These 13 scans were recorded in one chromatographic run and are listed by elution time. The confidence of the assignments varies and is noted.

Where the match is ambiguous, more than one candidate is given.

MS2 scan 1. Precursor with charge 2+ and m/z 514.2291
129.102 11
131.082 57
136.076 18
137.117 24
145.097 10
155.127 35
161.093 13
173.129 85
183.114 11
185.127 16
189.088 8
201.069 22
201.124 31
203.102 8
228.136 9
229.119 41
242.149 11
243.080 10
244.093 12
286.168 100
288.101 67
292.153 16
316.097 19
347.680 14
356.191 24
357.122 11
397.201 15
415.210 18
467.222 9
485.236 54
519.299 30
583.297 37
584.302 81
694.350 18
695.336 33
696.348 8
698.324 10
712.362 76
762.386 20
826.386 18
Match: SC[+125.0477]QVENGR[+10.0083] (highly likely, 90%)
Matched peaks:
y1 185.127
y2 242.149
a2 288.101
b2 316.097
y6-H2O^2+ 347.680
y3 356.191
y4-H2O 467.222
y4 485.236
y5 584.302
y6-H2O 694.350
y6-NH3 695.336
y6 712.362

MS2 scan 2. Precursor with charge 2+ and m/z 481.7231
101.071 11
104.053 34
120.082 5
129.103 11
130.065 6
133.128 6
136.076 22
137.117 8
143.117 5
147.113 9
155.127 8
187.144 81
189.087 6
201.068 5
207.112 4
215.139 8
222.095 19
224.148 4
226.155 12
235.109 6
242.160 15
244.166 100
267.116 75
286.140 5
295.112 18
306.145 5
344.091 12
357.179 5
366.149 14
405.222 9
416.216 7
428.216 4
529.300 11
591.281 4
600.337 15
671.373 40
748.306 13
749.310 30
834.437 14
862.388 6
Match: TLC[+125.0477]DYSK[+8.0142] (more likely than not, 65%)
Matched peaks:
Imm-Y 136.076
y1-H2O 137.117
y1 155.127
a2 187.144
b2 215.139
y2-H2O 224.148
y2 242.160
y5-NH3^2+ 366.149
y3 405.222
y5 748.306

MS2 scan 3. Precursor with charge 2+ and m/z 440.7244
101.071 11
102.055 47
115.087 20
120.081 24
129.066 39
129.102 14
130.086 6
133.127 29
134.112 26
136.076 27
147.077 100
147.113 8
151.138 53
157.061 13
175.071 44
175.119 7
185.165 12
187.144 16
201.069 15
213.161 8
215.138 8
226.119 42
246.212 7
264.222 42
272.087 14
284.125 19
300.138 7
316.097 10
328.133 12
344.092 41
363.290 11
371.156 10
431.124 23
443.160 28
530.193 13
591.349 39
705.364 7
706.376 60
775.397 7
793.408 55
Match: SSDC[+125.0477]VIK[+4.0251] (highly likely, 90%)
Source protein: Zinc finger protein 330 (ZNF330, Q9Y3S2)
Location: 79-85
Taxon: Homo sapiens
Matched peaks:
y1-H2O 133.127
y1-NH3 134.112
a2 147.077
y1 151.138
b2-H2O 157.061
b2 175.071
internal VI-CO 185.165
internal VI 213.161
y2-H2O 246.212
y2 264.222
b3-H2O 272.087
internal C[+125.0477]V-CO 300.138
internal DC[+125.0477]-CO 316.097
internal C[+125.0477]V 328.133
internal DC[+125.0477] 344.092
y3 363.290
internal SDC[+125.0477] 431.124
internal DC[+125.0477]V 443.160
internal SDC[+125.0477]V 530.193
y4 591.349
y5 706.376
y6-H2O 775.397
y6 793.408

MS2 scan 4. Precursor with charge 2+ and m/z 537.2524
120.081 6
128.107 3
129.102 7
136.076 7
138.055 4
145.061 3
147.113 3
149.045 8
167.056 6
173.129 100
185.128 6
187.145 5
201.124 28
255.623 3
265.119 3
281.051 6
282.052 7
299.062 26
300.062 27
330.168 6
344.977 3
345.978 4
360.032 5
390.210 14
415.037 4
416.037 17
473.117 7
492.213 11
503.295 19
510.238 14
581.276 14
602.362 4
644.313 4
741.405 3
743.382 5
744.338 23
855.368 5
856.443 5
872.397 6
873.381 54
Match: TVEYAPC[+125.0477]R[+10.0083] (highly likely, 90%)
Source protein: Integrin alpha-V (ITGAV, P06756)
Location: 166-173
Taxon: Homo sapiens
Matched peaks:
Imm-Y 136.076
a2 173.129
y1 185.128
b2 201.124
b3 330.168
y3 510.238
y4 581.276
y5 744.338
y6-H2O 855.368
y6 873.381

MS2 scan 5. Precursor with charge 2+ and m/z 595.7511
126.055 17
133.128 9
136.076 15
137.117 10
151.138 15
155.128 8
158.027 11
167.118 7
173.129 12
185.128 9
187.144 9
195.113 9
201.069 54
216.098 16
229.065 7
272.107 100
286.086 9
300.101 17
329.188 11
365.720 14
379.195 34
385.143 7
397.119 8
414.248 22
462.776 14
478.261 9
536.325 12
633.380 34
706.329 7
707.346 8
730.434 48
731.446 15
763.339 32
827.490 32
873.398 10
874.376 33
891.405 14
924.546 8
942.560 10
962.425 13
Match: C[+125.0477]AQGC[+125.0477]VC[+125.0477]K[+4.0251] (highly likely, 90%)
Matched peaks:
y1-H2O 133.128
y1 151.138
a1 201.069
a2 272.107
internal GC[+125.0477] 286.086
b2 300.101
y2 379.195
y3 478.261
y4 706.329
y5 763.339
y6-NH3 874.376
y6 891.405
y7 962.425

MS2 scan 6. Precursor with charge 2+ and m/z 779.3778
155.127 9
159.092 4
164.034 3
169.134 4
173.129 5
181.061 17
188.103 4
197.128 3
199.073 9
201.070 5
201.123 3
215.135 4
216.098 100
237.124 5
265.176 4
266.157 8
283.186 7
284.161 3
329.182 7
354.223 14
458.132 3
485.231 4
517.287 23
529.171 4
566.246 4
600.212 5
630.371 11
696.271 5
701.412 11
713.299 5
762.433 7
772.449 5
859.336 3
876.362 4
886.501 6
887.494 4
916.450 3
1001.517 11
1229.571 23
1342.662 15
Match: SQIC[+125.0477]DNAALYAQK[+8.0142] (highly likely, 90%)
Source protein: Exportin-2 (CSE1L, P55060)
Location: 269-281
Taxon: Homo sapiens
Matched peaks:
y1 155.127
a2 188.103
b2-NH3 199.073
b2 216.098
y2-H2O 265.176
y2-NH3 266.157
y2 283.186
b3 329.182
y3 354.223
internal C[+125.0477]DN 458.132
y4 517.287
internal C[+125.0477]DNA 529.171
y5 630.371
y6 701.412
y7 772.449
y9 1001.517
y10 1229.571
y11 1342.662

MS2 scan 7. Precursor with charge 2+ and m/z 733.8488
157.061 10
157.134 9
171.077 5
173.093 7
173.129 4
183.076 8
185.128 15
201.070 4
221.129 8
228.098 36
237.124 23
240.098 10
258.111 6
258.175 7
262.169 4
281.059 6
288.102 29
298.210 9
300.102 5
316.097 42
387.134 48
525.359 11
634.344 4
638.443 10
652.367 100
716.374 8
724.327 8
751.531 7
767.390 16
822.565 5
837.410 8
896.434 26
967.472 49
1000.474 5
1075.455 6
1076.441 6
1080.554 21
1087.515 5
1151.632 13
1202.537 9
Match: SC[+125.0477]ALAEDPQELR[+10.0083] (highly likely, 90%)
Source protein: Cell division cycle and apoptosis regulator protein 1 (CCAR1, Q8IX12)
Location: 464-475
Taxon: Homo sapiens
Matched peaks:
y1 185.128
internal QE-H2O 240.098
internal QE 258.111
a2 288.102
y2 298.210
internal C[+125.0477]A 300.102
b2 316.097
b3 387.134
y5 652.367
y6 767.390
y7 896.434
y8 967.472
y9 1080.554

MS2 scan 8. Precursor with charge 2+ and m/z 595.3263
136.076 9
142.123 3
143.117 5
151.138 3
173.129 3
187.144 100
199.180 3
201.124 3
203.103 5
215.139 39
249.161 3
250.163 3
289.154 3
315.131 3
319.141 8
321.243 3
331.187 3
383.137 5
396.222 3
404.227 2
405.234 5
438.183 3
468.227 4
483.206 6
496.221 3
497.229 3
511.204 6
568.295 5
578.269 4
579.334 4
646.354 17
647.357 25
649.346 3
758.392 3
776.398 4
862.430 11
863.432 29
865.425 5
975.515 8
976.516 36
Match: TLISEPC[+125.0477]GIK[+4.0251] (about even, 50%)
Matched peaks:
y1 151.138
internal IS-CO 173.129
a2 187.144
internal IS 201.124
b2 215.139
y3 321.243
internal PC[+125.0477]G 383.137
internal PC[+125.0477]GI 496.221
y5 646.354
y7 862.430
y8 975.515

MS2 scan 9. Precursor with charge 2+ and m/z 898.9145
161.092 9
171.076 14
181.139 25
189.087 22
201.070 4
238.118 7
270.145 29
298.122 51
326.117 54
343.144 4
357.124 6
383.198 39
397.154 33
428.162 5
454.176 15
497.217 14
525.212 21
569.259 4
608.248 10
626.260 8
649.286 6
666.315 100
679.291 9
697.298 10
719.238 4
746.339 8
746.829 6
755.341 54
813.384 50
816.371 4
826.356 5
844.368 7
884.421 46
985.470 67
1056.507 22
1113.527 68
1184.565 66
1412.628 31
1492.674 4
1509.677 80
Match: TSVPC[+125.0477]AGATAFPADSDR[+6.0201] (highly likely, 90%)
Source protein: Cysteine protease ATG4B (ATG4B, Q9Y4P1)
Location: 185-201
Taxon: Homo sapiens
Matched peaks:
a2 161.092
b2-H2O 171.076
y1 181.139
b2 189.087
b3-H2O 270.145
internal PC[+125.0477]-CO 298.122
internal PC[+125.0477] 326.117
internal C[+125.0477]AG 357.124
y3 383.198
internal PC[+125.0477]A 397.154
internal C[+125.0477]AGA 428.162
internal PC[+125.0477]AG 454.176
internal PC[+125.0477]AGA 525.212
y5 569.259
internal PC[+125.0477]AGAT 626.260
y6-NH3 649.286
y6 666.315
y14-H2O^2+ 746.339
y14-NH3^2+ 746.829
y14^2+ 755.341
y7 813.384
y8 884.421
y9 985.470
y10 1056.507
y11 1113.527
y12 1184.565
y13 1412.628
y14 1509.677

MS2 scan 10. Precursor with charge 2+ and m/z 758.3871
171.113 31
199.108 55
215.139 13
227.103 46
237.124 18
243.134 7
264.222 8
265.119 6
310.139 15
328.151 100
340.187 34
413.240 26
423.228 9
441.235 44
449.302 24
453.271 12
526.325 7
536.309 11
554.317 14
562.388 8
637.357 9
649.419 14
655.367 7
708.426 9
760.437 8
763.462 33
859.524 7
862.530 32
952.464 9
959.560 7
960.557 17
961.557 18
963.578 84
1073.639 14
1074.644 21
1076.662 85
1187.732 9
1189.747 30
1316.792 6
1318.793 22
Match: unknown

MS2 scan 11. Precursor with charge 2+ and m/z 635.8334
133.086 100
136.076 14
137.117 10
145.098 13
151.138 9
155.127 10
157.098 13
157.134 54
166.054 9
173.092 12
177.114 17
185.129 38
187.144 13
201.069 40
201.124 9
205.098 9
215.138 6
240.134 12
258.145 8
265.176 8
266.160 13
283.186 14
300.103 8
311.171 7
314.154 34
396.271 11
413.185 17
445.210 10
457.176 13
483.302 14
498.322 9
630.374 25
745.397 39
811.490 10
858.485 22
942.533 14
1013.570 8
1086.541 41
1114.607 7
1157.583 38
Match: IAC[+125.0477]LDFSLQK[+8.0142] (highly likely, 90%)
Source protein: T-complex protein 1 subunit alpha (TCP1, P17987)
Location: 234-243
Taxon: Homo sapiens
Matched peaks:
y1-H2O 137.117
y1 155.127
a2 157.134
b2 185.129
internal SL 201.124
y2-H2O 265.176
y2-NH3 266.160
y2 283.186
internal AC[+125.0477] 300.103
y3 396.271
b3 413.185
internal C[+125.0477]LD 457.176
y4 483.302
y5 630.374
y6 745.397
y7 858.485
y8 1086.541
y9 1157.583

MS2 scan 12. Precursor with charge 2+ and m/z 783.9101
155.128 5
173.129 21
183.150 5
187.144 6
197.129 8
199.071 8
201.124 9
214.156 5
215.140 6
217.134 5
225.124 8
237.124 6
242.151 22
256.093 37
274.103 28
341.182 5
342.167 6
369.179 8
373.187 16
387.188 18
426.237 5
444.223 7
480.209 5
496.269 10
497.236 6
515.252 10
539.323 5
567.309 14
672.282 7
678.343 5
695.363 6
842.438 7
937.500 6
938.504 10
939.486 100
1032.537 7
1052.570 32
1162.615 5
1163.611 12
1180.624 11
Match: GSELQLPFQAC[+125.0477]LK[+8.0142] (highly likely, 90%)
Source protein: Pre-mRNA-processing-splicing factor 8 (PRPF8, Q6P2Q9)
Location: 1886-1898
Taxon: Homo sapiens
Matched peaks:
y1 155.128
internal LQ-CO 214.156
internal LQ 242.151
b3-H2O 256.093
b3 274.103
b4-H2O 369.179
internal PFQ 373.187
b4 387.188
internal PFQA 444.223
y3 496.269
b5-H2O 497.236
b5 515.252
y4 567.309
internal PFQAC[+125.0477] 672.282
y5-NH3 678.343
y5 695.363
y6 842.438
y7 939.486
y8 1052.570
y9-NH3 1163.611
y9 1180.624

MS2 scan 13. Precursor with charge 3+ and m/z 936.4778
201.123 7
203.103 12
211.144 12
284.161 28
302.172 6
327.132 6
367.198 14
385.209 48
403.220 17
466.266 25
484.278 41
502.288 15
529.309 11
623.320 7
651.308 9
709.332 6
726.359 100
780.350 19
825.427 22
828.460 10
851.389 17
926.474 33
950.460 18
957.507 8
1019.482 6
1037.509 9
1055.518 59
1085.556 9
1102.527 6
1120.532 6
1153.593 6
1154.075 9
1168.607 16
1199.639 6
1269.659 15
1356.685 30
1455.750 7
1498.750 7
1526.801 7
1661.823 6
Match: TTVTVPNDGGPIEAVSTIETVPYW[Trp->Kynurenin]TR (highly likely, 85%)
Source protein: Rac GTPase-activating protein 1 (RACGAP1, Q9H0H5)
Location: 219-244
Taxon: Homo sapiens
Order not fixed by the main ion series: P6-E13, P22-R26
Matched peaks:
internal TV 201.123
b2 203.103
internal PI 211.144
b3-H2O 284.161
b3 302.172
internal PND 327.132
b4-H2O 385.209
b4 403.220
b5-H2O 484.278
b5 502.288
y5-NH3 709.332
y5 726.359
y6 825.427
y7 926.474
y8-H2O 1037.509
y8 1055.518
y9 1168.607
y10 1269.659
y11 1356.685
y12 1455.750
y13 1526.801

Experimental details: Organism(s): Homo sapiens. Conditions of this sample: strain: HAP1; material: cells; dose: 5 µM; time: 4 hours; extract: diGly (ubiquitin remnant) peptide enrichment. Cleavage enzyme: trypsin. Acquisition details: instrument Q Exactive Plus, fragmentation HCD.